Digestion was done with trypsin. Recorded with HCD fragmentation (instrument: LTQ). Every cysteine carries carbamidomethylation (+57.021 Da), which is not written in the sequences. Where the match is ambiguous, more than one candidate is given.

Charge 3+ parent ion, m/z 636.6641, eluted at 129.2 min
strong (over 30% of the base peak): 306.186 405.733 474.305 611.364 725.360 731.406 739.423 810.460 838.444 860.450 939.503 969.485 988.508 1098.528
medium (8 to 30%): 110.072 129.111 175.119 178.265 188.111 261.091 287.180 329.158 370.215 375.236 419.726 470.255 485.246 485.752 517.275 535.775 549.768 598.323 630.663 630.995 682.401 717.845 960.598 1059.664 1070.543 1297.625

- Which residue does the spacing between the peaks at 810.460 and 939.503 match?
  They sit 129.043 apart, and that matches glutamate (E) (residue mass 129.043).

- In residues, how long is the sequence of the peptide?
  18 residues in total.

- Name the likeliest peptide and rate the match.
  DGRPVAELMEAGAHVISR (confidence 99%)

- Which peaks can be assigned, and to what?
  838.444 b8, 739.423 y7, 725.360 b7, 810.460 y8, 939.503 y9, 611.364 y5, 405.733 y8²⁺, 969.485 b9, 306.186 y5²⁺, 1098.528 b10, 474.305 y4, 1070.543 y10, 175.119 y1, 375.236 y3, 1297.625 b13, 370.215 y7²⁺, 598.323 y17³⁺, 110.072 imm H, 630.995 precursor-NH3³⁺, 682.401 y6, 717.845 b14²⁺, 419.726 b8²⁺, 329.158 b3, 535.775 y10²⁺, 261.091 internal ME, 630.663 precursor-H2O³⁺, 549.768 b10²⁺, 470.255 y9²⁺, 485.246 b9²⁺